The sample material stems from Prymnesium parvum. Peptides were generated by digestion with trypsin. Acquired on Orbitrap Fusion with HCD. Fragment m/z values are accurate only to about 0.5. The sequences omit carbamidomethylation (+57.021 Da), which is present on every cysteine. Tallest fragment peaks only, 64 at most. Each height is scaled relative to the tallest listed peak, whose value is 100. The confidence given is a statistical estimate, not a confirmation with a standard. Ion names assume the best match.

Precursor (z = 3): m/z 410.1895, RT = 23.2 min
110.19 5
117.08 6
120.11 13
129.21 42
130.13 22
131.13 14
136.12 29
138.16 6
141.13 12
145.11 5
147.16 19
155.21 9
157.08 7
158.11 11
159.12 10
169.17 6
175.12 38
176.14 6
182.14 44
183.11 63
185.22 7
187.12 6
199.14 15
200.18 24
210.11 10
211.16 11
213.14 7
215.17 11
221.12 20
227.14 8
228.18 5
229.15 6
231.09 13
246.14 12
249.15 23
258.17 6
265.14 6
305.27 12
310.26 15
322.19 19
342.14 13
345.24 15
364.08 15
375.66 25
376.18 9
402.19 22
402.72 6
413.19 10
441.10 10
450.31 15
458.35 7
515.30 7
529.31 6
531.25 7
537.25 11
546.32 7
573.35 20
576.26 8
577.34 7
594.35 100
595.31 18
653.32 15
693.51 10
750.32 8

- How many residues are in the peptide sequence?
  Residue count: 10.

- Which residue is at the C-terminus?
  Arginine, written R.

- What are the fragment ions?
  {"110.19": "immonium H", "157.08": "y1-H2O", "158.11": "y1-NH3", "175.12": "y1", "183.11": "b3 2+", "210.11": "y3 2+", "322.19": "y2", "364.08": "b3", "375.66": "y6 2+", "402.19": "y3-NH3", "750.32": "y6"}

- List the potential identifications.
  LHIDEDSPM(+15.99)R
Conf.: 0.85

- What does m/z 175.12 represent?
  The peak at m/z 175.12 is y1: the last residue (R), charge 1+.

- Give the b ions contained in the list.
  b3.

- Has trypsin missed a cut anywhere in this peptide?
  None.